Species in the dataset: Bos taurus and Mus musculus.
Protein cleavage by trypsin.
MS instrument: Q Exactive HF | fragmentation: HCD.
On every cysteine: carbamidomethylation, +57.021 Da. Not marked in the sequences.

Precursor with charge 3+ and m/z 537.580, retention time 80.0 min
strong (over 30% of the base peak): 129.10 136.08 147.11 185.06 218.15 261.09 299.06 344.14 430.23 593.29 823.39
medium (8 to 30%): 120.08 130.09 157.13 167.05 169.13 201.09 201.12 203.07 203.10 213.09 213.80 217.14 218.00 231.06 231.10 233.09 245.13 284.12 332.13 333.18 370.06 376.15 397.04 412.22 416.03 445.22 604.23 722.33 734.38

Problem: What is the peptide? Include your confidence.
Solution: DDLMEALTEYPDAK - 99%

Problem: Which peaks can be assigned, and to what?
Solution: 147.11 = y1, 218.15 = y2, 333.18 = y3, 430.23 = y4, 593.29 = y5, 722.33 = y6, 823.39 = y7, 231.06 = b2, 344.14 = b3, 604.23 = b5, 129.10 = y1-H2O, 130.09 = y1-NH3, 201.12 = y2-NH3, 412.22 = y4-H2O, 203.07 = a2, 201.09 = EA internal, 203.10 = TE-CO internal, 213.09 = PD internal, 217.14 = LM-CO internal, 231.10 = TE internal, 233.09 = ME-CO internal, 245.13 = LM internal, 261.09 = ME internal, 284.12 = PDA internal, 332.13 = MEA internal, 376.15 = YPD internal, 136.08 = immonium Y

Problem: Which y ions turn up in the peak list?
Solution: y1, y2, y3, y4, y5, y6 and y7.

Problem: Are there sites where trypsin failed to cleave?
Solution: Zero missed sites.

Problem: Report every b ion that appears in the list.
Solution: b2, b3 and b5.

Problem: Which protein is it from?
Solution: Cyclic nucleotide-gated channel alpha-1 (CNGA1, Q00194, Bos taurus), residues 577 to 590; the same sequence is also encoded elsewhere (other genes: 2).